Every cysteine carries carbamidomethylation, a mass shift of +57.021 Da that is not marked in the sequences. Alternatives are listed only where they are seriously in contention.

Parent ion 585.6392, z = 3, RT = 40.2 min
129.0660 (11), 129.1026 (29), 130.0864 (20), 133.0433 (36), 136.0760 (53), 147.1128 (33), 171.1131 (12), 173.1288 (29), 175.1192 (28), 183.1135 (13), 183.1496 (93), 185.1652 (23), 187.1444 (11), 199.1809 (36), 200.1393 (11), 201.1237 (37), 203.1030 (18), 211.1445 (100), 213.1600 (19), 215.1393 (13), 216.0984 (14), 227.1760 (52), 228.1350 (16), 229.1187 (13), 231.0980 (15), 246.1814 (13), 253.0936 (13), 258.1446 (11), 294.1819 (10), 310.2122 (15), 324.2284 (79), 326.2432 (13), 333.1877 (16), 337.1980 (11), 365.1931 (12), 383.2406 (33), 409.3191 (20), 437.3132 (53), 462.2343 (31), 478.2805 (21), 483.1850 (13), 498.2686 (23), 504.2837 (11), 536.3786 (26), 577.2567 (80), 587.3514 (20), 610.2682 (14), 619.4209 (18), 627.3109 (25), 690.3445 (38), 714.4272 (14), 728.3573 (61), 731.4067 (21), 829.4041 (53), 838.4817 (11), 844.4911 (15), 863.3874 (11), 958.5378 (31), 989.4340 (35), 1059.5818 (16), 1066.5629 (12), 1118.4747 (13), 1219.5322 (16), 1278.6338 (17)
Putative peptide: PLLLVTECTTEDHVK
Confidence: 0.99
Chemical formula: C76H127N19O26S; Matched intensity: 64%; Backbone bonds with an ion: 13 of 14; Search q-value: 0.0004; Order not fixed by the main ion series: P1-L2
Peak identities:
* 147.1128 = y1
* 246.1814 = y2
* 383.2406 = y3
* 498.2686 = y4
* 627.3109 = y5
* 728.3573 = y6
* 829.4041 = y7
* 989.4340 = y8
* 1118.4747 = y9
* 1219.5322 = y10
* 610.2682 = y10^2
* 211.1445 = b2
* 324.2284 = b3
* 437.3132 = b4
* 536.3786 = b5
* 129.1026 = y1-18
* 130.0864 = y1-17
* 619.4209 = b6-18
* 183.1496 = a2
* 409.3191 = a4
* 173.1288 = int VT-28
* 183.1135 = int VT-18
* 185.1652 = int LV-28
* 199.1809 = int LL-28
* 201.1237 = int VT
* 203.1030 = int TT
* 213.1600 = int LV
* 227.1760 = int LL
* 231.0980 = int TE
* 253.0936 = int DH
* 326.2432 = int LLV
* 483.1850 = int TEDH
* 133.0433 = imm C(cam)

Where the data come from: The peptides come from proteins digested with trypsin. Fragmentation method: HCD.